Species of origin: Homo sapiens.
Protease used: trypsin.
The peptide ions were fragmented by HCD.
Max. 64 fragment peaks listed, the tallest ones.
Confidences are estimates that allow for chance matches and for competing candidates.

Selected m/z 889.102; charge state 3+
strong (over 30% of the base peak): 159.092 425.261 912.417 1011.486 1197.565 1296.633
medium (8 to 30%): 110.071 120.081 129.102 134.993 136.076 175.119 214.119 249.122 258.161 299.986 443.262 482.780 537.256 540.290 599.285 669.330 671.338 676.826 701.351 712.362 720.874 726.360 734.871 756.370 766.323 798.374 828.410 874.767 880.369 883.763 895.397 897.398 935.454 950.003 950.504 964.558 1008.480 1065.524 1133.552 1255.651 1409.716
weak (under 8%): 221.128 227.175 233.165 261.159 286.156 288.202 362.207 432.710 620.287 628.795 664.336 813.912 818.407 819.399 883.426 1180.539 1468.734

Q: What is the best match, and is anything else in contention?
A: (+43.01)-GIWHNDNKTFLVWVNEEDHLR (near certain, 99%)

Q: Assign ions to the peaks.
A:
imm. H 110.071
imm. F 120.081
imm. W 159.092
y1 175.119
b2 214.119
internal-TF-28 221.128
internal-FL-28 233.165
internal-TF 249.122
internal-VW-28 258.161
internal-FL 261.159
internal-VW 286.156
y2 288.202
internal-TFL 362.207
y3 425.261
b4 537.256
y4 540.290
y9(2+) 599.285
b10-17(2+) 620.287
b10(2+) 628.795
y5 669.330
b11-17(2+) 676.826
b12-17(2+) 726.360
b12(2+) 734.871
b6 766.323
y6 798.374
b13-17(2+) 819.399
b7 880.369
parent-17(3+) 883.426
parent-17(3+) iso1 883.763
y7-17 895.397
y7 912.417
y8 1011.486
y18(2+) 1133.552
y9-17 1180.539
y9 1197.565
y10 1296.633
y11 1409.716
b12 1468.734

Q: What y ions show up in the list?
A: y1, y2, y3, y4, y5, y6, y7, y8, y9, y10, y11 and y18.

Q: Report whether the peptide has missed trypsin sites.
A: 1, after K8.

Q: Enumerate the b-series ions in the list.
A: b2, b4, b6, b7, b10 and b12.

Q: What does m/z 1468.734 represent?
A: The ion b12 accounts for m/z 1468.734: the first 12 residues (GIWHNDNKTFLV), charge 1+.